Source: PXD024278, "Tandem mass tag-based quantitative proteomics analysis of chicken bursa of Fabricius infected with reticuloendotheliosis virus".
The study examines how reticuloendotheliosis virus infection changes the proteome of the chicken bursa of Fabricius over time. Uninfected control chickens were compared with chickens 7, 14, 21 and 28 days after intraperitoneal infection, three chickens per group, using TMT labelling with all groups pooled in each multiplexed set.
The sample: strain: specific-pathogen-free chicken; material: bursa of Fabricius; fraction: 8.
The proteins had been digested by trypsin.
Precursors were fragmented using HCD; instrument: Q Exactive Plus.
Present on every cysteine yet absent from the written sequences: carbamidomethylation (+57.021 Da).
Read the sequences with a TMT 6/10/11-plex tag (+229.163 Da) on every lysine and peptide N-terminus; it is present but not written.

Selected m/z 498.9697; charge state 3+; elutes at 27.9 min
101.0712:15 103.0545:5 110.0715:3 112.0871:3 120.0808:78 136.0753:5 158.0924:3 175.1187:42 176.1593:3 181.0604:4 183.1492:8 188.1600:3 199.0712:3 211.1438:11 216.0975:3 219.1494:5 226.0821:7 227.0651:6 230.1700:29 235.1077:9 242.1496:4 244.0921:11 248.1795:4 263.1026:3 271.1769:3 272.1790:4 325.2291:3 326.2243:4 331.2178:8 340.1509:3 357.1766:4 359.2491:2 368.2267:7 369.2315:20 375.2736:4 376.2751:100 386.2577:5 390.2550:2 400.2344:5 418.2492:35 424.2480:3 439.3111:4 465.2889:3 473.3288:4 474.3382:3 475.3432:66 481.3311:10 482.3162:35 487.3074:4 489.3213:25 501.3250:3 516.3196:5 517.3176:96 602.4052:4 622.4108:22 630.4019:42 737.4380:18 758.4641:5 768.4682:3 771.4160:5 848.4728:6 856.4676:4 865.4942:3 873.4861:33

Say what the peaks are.
mz,ion
376.2751,y1+ +K
475.3432,y2+ +V
622.4108,y3+ +F
737.4380,y4+ +D
865.4942,y5+ +Q
331.2178,b1+ +T
418.2492,b2+ +S
517.3176,b3+ +V
630.4019,b4+ +I
758.4641,b5+ +Q
873.4861,b6+ +D
359.2491,y1-NH3+
848.4728,y5-NH3+
424.2480,y5-H2O++
400.2344,b2-H2O+
856.4676,b6-NH3+
390.2550,a2+
489.3213,a3+
602.4052,a4+
216.0975,int. QD-CO
235.1077,int. DF-CO
242.1496,int. IQ
244.0921,int. QD
263.1026,int. DF
357.1766,int. IQD
101.0712,immonium Q
120.0808,immonium F
230.1700,cleaved tag

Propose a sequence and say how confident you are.
TSVIQDFVK
Probability: 0.99

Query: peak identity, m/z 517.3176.
The identity of the m/z 517.3176 peak is b3+: the first 3 residues (TSV), charge 1+.

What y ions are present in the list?
y1, y2, y3, y4 and y5.